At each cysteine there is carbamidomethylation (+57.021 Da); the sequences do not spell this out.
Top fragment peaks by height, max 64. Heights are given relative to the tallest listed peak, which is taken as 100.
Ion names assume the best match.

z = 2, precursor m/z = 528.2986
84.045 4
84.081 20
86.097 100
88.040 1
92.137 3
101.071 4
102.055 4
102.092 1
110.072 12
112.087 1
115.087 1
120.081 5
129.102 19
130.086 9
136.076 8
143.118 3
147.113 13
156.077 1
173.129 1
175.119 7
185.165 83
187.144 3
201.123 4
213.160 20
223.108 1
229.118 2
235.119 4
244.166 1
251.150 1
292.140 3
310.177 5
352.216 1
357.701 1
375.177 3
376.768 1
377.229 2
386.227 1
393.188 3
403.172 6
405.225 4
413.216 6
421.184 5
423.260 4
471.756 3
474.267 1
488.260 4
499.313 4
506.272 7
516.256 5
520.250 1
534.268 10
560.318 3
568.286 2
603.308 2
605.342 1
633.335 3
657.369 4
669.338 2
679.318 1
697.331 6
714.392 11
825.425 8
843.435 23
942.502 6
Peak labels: 147.113 y1 +K; 310.177 y2 +Y; 423.260 y3 +L; 560.318 y4 +H; 657.369 y5 +P; 714.392 y6 +G; 357.701 y6(2+); 843.435 y7 +E; 942.502 y8 +V; 471.756 y8(2+); 213.160 b2 +LV; 633.335 b6; 129.102 y1-H2O; 130.086 y1-NH3; 825.425 y7-H2O; 413.216 y7-H2O(2+); 185.165 a2; 605.342 a6; 201.123 internal VE-CO; 229.118 internal VE; 235.119 internal PH; 251.150 internal HL; 292.140 internal GPH; 405.225 internal GPHL; 421.184 internal EGPH; 84.045 imm. E-H2O; 84.081 imm. K-NH3; 86.097 imm. L/I; 102.055 imm. E; 110.072 imm. H; 136.076 imm. Y
Proposed peptides:
1. LVEGPHLYK (confidence 99%)
Modifications: none; Calculated monoisotopic mass: 1054.5811 Da; Precursor error: +1.4 ppm; Bond coverage: 8 of 8; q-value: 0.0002; Protein: Beta-xylosidase (xynB_2, C7GHZ8); Protein positions: 186-194; Residues whose order the peaks leave open: none

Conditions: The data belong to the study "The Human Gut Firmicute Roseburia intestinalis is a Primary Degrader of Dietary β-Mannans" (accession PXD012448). Species sampled: Roseburia intestinalis L1-82. Experimental condition: strain: L1-82; genome: PRJNA30005; medium: YCFA with 0.5% acetylated galactoglucomannan; time: mid-exponential phase. The digesting enzyme was trypsin. The instrument was Q Exactive, and the fragmentation method was HCD.